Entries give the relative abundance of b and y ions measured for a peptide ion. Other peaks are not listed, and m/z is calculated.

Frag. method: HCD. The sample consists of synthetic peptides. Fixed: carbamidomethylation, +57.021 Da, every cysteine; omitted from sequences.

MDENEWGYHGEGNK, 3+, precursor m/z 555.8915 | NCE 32
147.113 0.273 "y1"
247.075 0.997 "b2"
261.156 0.108 "y2"
318.177 0.377 "y3"
321.154 0.266 "y6++"
376.117 0.161 "b3"
402.685 0.092 "y7++"
431.196 0.509 "y8++"
447.220 0.129 "y4"
490.160 0.042 "b4"
504.241 0.887 "y5"
524.236 0.657 "y9++"
588.757 0.201 "y10++"
619.203 0.049 "b5"
641.300 0.653 "y6"
645.779 0.405 "y11++"
710.300 0.300 "y12++"
767.813 0.695 "y13++"
804.363 0.216 "y7"
861.385 1.000 "y8"
1047.464 0.514 "y9"
1176.507 0.105 "y10"
1290.550 0.052 "y11"

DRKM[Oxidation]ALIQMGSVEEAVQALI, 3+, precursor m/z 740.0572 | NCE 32
132.102 0.111 "y1"
245.186 0.197 "y2"
272.135 0.018 "b2"
366.197 0.018 "b6++"
444.282 0.016 "y4"
624.315 0.064 "b11++"
673.850 0.225 "b12++"
738.371 0.326 "b13++"
802.892 0.692 "b14++"
838.411 1.000 "b15++"
844.471 0.050 "b7"
887.945 0.248 "b16++"
951.974 0.140 "b17++"
972.530 0.040 "b8"
987.493 0.094 "b18++"
1103.570 0.031 "b9"

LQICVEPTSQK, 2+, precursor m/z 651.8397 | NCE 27
147.113 0.022 "y1"
242.150 1.000 "b2"
275.171 0.021 "y2"
355.234 0.140 "b3"
362.203 0.051 "y3"
463.251 0.014 "y4"
474.726 0.051 "y8++"
515.265 0.038 "b4"
531.268 0.126 "y9++"
560.304 0.399 "y5"
595.298 0.048 "y10++"
614.333 0.031 "b5"
689.346 0.229 "y6"
743.376 0.033 "b6"
788.415 0.266 "y7"
941.476 0.006 "b8"
948.445 0.611 "y8"
1061.530 0.904 "y9"
1156.567 0.005 "b10"
1189.588 0.008 "y10"

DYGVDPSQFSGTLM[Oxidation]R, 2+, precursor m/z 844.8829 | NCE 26
175.119 0.042 "y1"
279.098 0.353 "b2"
322.154 0.052 "y2"
336.119 0.816 "b3"
435.187 0.218 "b4"
435.238 0.037 "y3"
478.237 0.019 "y8++"
521.753 0.010 "y9++"
536.286 0.025 "y4"
550.214 0.269 "b5"
570.279 0.573 "y10++"
593.308 0.130 "y5"
627.793 0.253 "y11++"
647.267 0.011 "b6"
677.327 0.024 "y12++"
680.340 0.250 "y6"
705.838 0.098 "y13++"
734.299 0.023 "b7"
787.369 0.029 "y14++"
827.408 0.305 "y7"
862.358 0.051 "b8"
955.467 0.096 "y8"
1009.426 0.044 "b9"
1042.499 0.096 "y9"
1096.458 0.018 "b10"
1139.551 1.000 "y10"
1254.578 0.609 "y11"
1353.647 0.021 "y12"
1410.668 0.050 "y13"

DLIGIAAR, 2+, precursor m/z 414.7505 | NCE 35
175.119 0.142 "y1"
215.642 0.006 "y4++"
229.118 0.228 "b2"
246.156 0.026 "y2"
300.695 0.009 "y6++"
317.193 0.116 "y3"
342.202 0.009 "b3"
399.224 0.022 "b4"
430.277 0.096 "y4"
487.299 1.000 "y5"
600.383 0.469 "y6"

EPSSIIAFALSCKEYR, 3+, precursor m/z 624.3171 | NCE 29
175.119 0.033 "y1"
227.103 0.007 "b2"
338.182 0.116 "y2"
378.179 0.008 "y5++"
421.695 0.040 "y6++"
467.225 0.033 "y3"
478.237 0.210 "y7++"
513.755 0.136 "y8++"
514.251 0.043 "b5"
587.290 0.307 "y9++"
595.320 0.031 "y4"
622.808 0.659 "y10++"
679.350 1.000 "y11++"
735.892 0.229 "y12++"
755.350 0.065 "y5"
779.408 0.134 "y13++"
822.924 0.212 "y14++"
842.383 0.232 "y6"
871.451 0.008 "y15++"
955.467 0.133 "y7"
1026.504 0.143 "y8"
1173.572 0.088 "y9"
1244.609 0.068 "y10"

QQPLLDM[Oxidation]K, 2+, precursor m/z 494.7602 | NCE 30
147.113 0.308 "y1"
257.124 0.277 "b2"
294.148 0.332 "y2"
366.702 0.682 "y6++"
409.175 0.193 "y3"
522.259 0.260 "y4"
635.343 0.216 "y5"
732.396 1.000 "y6"

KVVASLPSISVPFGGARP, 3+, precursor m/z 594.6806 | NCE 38
116.071 0.138 "y1"
228.171 0.019 "b2"
302.664 0.033 "y6++"
327.239 0.028 "b3"
351.190 0.182 "y7++"
398.276 0.027 "b4"
400.230 0.035 "y4"
400.724 0.028 "y8++"
457.252 0.319 "y5"
485.308 0.058 "b5"
598.392 0.338 "b6"
604.320 0.539 "y6"
695.445 0.070 "b7"
701.373 1.000 "y7"
782.477 0.110 "b8"
800.441 0.090 "y8"
887.473 0.108 "y9"
895.561 0.038 "b9"
982.593 0.039 "b10"

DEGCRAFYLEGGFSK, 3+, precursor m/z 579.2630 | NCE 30
147.113 0.198 "y1"
234.145 0.193 "y2"
245.077 0.251 "b2"
381.213 0.030 "y3"
418.671 0.081 "b7++"
438.235 0.093 "y4"
495.256 0.520 "y5"
624.299 0.726 "y6"
637.830 0.072 "y11++"
737.383 0.502 "y7"
746.356 1.000 "y13++"
836.336 0.404 "b7"
900.446 0.245 "y8"
999.399 0.435 "b8"
1112.483 0.075 "b9"

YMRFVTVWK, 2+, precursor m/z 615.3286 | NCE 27
147.113 0.402 "y1"
333.192 0.565 "y2"
399.702 0.015 "b6++"
432.261 0.053 "y3"
449.236 0.032 "b7++"
451.212 0.036 "b3"
468.277 0.013 "y7++"
533.308 0.046 "y4"
542.276 0.063 "b8++"
632.377 0.013 "y5"
697.349 0.084 "b5"
779.445 0.031 "y6"
798.397 0.171 "b6"
897.465 1.000 "b7"
935.546 0.022 "y7"
1083.544 0.546 "b8"

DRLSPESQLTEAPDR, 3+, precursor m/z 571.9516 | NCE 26
175.119 0.077 "y1"
194.103 0.029 "y3++"
229.622 0.006 "y4++"
272.135 0.014 "b2"
285.156 0.031 "b5++"
290.146 0.011 "y2"
344.667 0.106 "y6++"
349.677 0.127 "b6++"
385.219 0.022 "b3"
387.199 0.277 "y3"
393.193 0.121 "b7++"
401.209 0.039 "y7++"
457.222 0.131 "b8++"
458.236 0.444 "y4"
465.238 0.016 "y8++"
472.251 0.256 "b4"
508.754 0.009 "y9++"
513.764 0.150 "b9++"
564.288 0.171 "b10++"
587.278 0.508 "y5"
621.802 0.023 "y11++"
628.810 0.016 "b11++"
664.328 0.021 "b12++"
688.326 1.000 "y6"
698.347 0.386 "b6"
785.379 0.138 "b7"
801.410 0.310 "y7"
913.437 0.609 "b8"
929.469 0.023 "y8"
1016.501 0.012 "y9"
1026.521 0.155 "b9"
1127.569 0.014 "b10"
1256.612 0.009 "b11"